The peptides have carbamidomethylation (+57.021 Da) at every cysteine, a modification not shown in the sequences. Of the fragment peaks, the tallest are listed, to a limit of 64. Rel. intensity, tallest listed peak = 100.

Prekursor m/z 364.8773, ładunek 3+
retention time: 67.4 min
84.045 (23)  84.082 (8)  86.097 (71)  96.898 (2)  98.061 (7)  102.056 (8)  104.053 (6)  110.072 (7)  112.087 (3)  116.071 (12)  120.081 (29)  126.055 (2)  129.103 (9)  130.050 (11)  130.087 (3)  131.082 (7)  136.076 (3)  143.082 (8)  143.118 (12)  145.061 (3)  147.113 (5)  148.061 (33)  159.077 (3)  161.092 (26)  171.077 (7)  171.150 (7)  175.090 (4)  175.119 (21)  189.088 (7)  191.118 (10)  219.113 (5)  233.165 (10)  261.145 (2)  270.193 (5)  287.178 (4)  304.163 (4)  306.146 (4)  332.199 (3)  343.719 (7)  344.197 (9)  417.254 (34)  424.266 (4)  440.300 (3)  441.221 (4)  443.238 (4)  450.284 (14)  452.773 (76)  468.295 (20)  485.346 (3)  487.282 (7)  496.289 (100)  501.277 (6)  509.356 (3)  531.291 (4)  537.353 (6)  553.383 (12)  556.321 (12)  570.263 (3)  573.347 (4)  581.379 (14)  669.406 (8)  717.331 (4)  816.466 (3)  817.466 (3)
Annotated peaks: E-H2O immonium (84.045), L/I immonium (86.097), E immonium (102.056), R-NH3 immonium (112.087), F immonium (120.081), int SA-CO (131.082), int SA (159.077), a2 (161.092), b2-H2O (171.077), y1 (175.119), b2 (189.088), int AF-CO (191.118), int AF (219.113), int LR (270.193), y4^2+ (287.178), y2 (304.163), int SAF (306.146), int AFI (332.199), y5^2+ (343.719), y6^2+ (417.254), y3-NH3 (443.238), y7^2+ (452.773), y8-H2O^2+ (487.282), y8^2+ (496.289), y4-NH3 (556.321), y4 (573.347), y5-NH3 (669.406)
Call: TSAFILRER, confident, 99%
Mods: none | Theoretical neutral mass: 1091.6087 Da | Precursor error: +1.2 ppm | Backbone bonds with an ion: 7 of 8 | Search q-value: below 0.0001 | Protein's organism: Mus musculus | Measured neutral mass: 1091.610 Da | Order taken from the database: L6-R7

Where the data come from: Organism(s): Mus musculus. The study asks how the mRNA-binding protein CLUH organises mitochondrial metabolism in liver cells in response to nutrients. Label-free proteomics compared primary hepatocytes from liver-specific Cluh knockout mice and wild-type littermates, under basal glucose-rich medium and after 2 h of HBSS starvation. Recorded for this sample: material: primary hepatocytes; genotype: liver-specific Cluh knockout. Digest: trypsin. Fragmentation by HCD; spectra measured on Q Exactive.